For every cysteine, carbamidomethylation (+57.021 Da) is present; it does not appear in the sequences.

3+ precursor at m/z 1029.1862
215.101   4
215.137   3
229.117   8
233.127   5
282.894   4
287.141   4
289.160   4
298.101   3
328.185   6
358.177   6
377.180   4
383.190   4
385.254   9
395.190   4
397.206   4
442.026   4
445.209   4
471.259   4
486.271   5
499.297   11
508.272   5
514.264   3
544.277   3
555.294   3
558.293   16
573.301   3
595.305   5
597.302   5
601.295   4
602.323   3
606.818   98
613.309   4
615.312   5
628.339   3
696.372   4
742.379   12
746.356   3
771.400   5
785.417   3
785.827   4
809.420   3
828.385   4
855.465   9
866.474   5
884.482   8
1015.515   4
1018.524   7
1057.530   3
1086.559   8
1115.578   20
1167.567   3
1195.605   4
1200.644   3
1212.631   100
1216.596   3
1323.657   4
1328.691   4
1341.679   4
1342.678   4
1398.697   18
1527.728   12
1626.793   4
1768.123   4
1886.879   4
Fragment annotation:
385.254,y3
499.297,y4
628.339,y5
742.379,y6
855.465,y7
1018.524,y8
1115.578,y9
558.293,y9^2+
1212.631,y10
606.818,y10^2+
1341.679,y11
1398.697,y12
1527.728,y13
1626.793,y14
1886.879,y16
215.101,b2
328.185,b3
514.264,b4
601.295,b5
771.400,b7
884.482,b8
1015.515,b9
1086.559,b10
1328.691,b12
1195.605,y10-17
1323.657,y11-18
696.372,b6-18
866.474,b8-18
486.271,a4
573.301,a5
229.117,int DI
358.177,int PPY
445.209,int MAIE
471.259,int PPYL
1342.678,y11 M+1
First choice: VDIWSLGIMAIEMVEGEPPYLNENPLR (99%)
Mods: none
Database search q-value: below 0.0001
Measured neutral mass: 3084.537 Da
Order not shown by the fragments: V1-D2, L6-G7, P25-R27

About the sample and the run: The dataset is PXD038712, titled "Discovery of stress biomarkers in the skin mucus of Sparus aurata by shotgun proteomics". Derived from Sparus aurata. Sample details: material: skin mucus; treatment: hypoxia. The protein sample was treated with trypsin for digestion. Which instrument? Q Exactive.